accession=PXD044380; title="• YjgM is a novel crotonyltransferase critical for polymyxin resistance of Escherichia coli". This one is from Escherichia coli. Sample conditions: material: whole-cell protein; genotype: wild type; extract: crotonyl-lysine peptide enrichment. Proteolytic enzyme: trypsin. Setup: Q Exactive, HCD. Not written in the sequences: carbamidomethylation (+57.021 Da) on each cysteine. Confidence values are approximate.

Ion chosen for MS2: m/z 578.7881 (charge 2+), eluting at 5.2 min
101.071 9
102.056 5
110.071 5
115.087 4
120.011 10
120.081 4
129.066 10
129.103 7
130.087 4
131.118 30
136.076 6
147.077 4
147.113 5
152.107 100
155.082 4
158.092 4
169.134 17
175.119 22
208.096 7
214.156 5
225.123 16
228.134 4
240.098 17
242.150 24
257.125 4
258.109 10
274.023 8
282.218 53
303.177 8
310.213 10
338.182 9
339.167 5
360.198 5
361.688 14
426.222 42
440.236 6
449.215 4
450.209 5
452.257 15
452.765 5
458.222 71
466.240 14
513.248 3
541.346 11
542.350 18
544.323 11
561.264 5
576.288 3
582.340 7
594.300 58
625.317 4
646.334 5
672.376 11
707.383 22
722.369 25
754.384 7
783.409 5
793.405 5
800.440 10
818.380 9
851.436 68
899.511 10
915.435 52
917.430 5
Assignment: IQPGDK(+68.03)M(+15.99)AGR
Conf.: 0.90
Calculated monoisotopic mass: 1155.5706 Da; Error: -7.8 ppm; Bonds covered: 6 of 9; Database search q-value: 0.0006; Source protein: DNA-directed RNA polymerase subunit beta (rpoB, P0A8V4); Protein's organism: Escherichia coli; Neutral mass: 1155.562 Da; Order not shown by the fragments: I1-Q2, G4-D5, A8-G9
Marked peaks: 175.119 is y1; 303.177 is y3; 450.209 is y4; 646.334 is y5; 818.380 is y7; 915.435 is y8; 458.222 is y8²⁺; 242.150 is b2; 158.092 is y1-NH3; 582.340 is y5-CH4SO; 754.384 is y7-CH4SO; 851.436 is y8-CH4SO; 426.222 is y8-CH4SO²⁺; 449.215 is y8-H2O²⁺; 513.248 is y9-H2O²⁺; 225.123 is b2-NH3; 214.156 is a2; 101.071 is immonium Q